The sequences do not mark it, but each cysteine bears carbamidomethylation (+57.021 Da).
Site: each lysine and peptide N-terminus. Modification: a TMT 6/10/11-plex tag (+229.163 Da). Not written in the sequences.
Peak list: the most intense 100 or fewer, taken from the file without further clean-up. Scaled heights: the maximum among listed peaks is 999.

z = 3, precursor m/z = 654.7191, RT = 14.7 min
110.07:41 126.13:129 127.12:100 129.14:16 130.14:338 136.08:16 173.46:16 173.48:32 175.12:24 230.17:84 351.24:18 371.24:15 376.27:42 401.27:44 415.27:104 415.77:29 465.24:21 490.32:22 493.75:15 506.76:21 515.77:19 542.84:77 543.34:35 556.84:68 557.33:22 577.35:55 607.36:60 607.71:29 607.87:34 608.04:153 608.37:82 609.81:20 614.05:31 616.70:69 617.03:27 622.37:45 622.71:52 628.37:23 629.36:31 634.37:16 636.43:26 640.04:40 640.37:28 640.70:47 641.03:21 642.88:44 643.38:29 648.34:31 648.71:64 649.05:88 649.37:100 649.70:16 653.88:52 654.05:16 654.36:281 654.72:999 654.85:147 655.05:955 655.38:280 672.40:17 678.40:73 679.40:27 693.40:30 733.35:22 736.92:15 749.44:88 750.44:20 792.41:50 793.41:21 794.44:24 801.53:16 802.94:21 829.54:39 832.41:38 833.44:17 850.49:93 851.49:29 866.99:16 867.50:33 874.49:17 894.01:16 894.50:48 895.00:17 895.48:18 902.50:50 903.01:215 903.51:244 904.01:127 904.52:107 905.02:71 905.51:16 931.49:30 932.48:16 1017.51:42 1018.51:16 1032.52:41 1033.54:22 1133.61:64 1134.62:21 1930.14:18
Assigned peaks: reporter ion at 126.13, reporter ion at 127.12, reporter ion at 129.14, reporter ion at 130.14, intact tag at 230.17, b2²⁺ at 351.24, y1 at 376.27, b3²⁺ at 415.27, b3²⁺ isotope at 415.77, y2 at 490.32, b5²⁺ at 556.84, y3 at 577.35, b6²⁺ at 607.36, b7²⁺ at 642.88, b7²⁺ isotope at 643.38, p-H2O³⁺ at 648.71, p-NH3³⁺ at 649.05, p³⁺ at 654.72, p³⁺ isotope at 655.05, p³⁺ 2nd isotope at 655.38, y4 at 678.40, y4 isotope at 679.40, b8²⁺ at 693.40, b9²⁺ at 736.92, y5 at 749.44, y5 isotope at 750.44, a3 at 801.53, b3 at 829.54, y6 at 850.49, y6 isotope at 851.49, y8 at 1133.61, y8 isotope at 1134.62
Hits: {"NKQPWTATSNK": 0.99}
Formula: C79[13C]12H147N20[15N]3O24
Precursor mass error: +2.6 ppm
Intensity explained: 56%
Backbone bonds with an ion: 8 of 10
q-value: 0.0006
Protein match: FAS1 domain-containing protein (CHLRE_09g394200v5, A0A2K3DDA0)
Precursor neutral mass: 1961.135 Da

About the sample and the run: The sample was prepared from Chlamydomonas reinhardtii. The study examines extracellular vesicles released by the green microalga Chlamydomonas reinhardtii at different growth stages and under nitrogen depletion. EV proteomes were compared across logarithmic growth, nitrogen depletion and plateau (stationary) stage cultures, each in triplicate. Conditions of this sample: material: extracellular vesicles from culture medium. Proteins were subjected to digestion with trypsin. How were the spectra acquired? On Orbitrap Fusion, using HCD.